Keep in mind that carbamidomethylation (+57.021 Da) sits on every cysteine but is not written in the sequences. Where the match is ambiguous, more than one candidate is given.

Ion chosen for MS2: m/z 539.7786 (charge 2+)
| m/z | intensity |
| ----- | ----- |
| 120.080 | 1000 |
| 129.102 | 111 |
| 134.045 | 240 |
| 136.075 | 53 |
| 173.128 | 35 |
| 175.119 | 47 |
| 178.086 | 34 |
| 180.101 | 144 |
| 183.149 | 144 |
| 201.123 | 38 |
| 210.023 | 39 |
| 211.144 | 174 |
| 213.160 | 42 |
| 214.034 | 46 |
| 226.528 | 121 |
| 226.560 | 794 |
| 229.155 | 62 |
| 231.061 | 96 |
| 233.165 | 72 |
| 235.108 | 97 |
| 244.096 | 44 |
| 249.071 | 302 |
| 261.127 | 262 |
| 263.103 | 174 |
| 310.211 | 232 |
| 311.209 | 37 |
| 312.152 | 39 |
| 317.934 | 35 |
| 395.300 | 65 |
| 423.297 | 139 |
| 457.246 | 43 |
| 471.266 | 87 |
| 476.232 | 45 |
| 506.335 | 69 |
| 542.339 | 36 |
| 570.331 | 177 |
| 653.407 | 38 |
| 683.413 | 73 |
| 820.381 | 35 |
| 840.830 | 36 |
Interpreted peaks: 134.045 (y1 +D), 249.071 (y2 +D), 261.127 (b2 +IM[Oxidation]), 471.266 (b4 +PI), 570.331 (b5 +V), 683.413 (b6 +I), 231.061 (y2-18), 506.335 (b5-64), 542.339 (a5), 183.149 (internal PI-28), 211.144 (internal PI), 213.160 (internal IV), 235.108 (internal FD-28), 263.103 (internal FD), 310.211 (internal PIV), 423.297 (internal PIVI), 457.246 (internal M[Oxidation]PIV), 120.080 (F immonium)
Peptide candidates: {"IM[Oxidation]PIVIFDD": "high"}
Chemical formula: C50H79N9O15S
Calculated mass: 1077.5416 Da
Explained intensity: 63%
Bond coverage: 6 of 8
Residues whose order the peaks leave open: I1-M2, P3-I4

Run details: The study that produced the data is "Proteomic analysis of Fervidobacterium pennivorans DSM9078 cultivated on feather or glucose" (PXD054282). The sample material stems from Fervidobacterium pennivorans DSM 9078. Experimental condition: strain: DSM 9078; genome: CP003260. Cleaved with trypsin. MS/MS acquired on Orbitrap Exploris 480.